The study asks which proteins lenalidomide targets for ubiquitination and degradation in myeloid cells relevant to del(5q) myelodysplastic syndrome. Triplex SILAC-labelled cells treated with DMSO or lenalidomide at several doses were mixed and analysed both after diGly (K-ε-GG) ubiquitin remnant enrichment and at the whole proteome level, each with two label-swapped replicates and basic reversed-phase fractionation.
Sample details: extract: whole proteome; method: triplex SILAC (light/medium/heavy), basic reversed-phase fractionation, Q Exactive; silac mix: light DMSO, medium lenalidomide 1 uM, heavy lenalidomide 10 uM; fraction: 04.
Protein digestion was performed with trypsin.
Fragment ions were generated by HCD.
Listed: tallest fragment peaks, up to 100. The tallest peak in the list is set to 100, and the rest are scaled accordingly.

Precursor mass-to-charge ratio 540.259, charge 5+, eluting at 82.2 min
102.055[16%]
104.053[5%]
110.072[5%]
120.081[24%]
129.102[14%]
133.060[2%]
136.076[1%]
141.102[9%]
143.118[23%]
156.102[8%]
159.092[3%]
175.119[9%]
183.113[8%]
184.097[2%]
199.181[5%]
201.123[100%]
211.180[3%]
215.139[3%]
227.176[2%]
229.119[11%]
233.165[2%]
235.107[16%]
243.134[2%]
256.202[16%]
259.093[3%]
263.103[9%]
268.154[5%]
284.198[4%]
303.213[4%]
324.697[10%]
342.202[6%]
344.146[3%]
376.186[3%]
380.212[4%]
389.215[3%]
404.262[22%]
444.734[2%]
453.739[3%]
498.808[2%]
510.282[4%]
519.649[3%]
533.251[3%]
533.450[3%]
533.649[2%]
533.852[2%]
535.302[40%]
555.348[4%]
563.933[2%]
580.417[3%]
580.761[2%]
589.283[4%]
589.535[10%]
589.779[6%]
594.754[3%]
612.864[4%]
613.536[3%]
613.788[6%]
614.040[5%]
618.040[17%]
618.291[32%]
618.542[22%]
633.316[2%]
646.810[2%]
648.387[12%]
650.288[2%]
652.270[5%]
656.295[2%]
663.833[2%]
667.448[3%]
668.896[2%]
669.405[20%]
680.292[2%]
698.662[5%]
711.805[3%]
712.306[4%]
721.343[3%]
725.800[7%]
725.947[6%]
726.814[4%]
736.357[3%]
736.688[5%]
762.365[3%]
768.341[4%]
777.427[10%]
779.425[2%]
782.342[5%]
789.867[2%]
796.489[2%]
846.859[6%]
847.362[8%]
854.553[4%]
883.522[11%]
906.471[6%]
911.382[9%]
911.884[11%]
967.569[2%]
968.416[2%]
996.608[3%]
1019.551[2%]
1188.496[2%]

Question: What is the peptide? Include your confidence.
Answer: DIDFLKEEEHDC(+57.02)FLEEIMTKR (confidence 99%)

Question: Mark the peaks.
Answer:
102.06 → imm E
104.05 → imm M
110.07 → imm H
120.08 → imm F
175.12 → y(1)+
201.12 → a(2)+
215.14 → int(LE-CO)
229.12 → b(2)+
235.11 → int(DF-CO)
243.13 → int(LE)
259.09 → int(EE)
263.10 → int(DF)
268.15 → y(4)++
303.21 → y(2)+
324.70 → y(5)++
344.15 → b(3)+
376.19 → int(IDF)
380.21 → y(6)-H2O++
389.22 → y(6)++
404.26 → y(3)+
444.73 → y(7)-H2O++
453.74 → y(7)++
510.28 → y(8)++
535.30 → y(4)+
648.39 → y(5)+
663.83 → y(10)++
698.66 → y(16)+++
721.34 → y(11)++
736.36 → y(17)+++
736.69 → y(17)+++ 13C
777.43 → y(6)+
789.87 → y(12)++
906.47 → y(7)+
1019.55 → y(8)+

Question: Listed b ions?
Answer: b2 and b3.

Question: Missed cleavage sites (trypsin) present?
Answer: Uncut after K6 and K20; total 2.

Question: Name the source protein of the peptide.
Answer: Inosine-5'-monophosphate dehydrogenase 2 (IMPDH2, P12268), residues 162 to 182.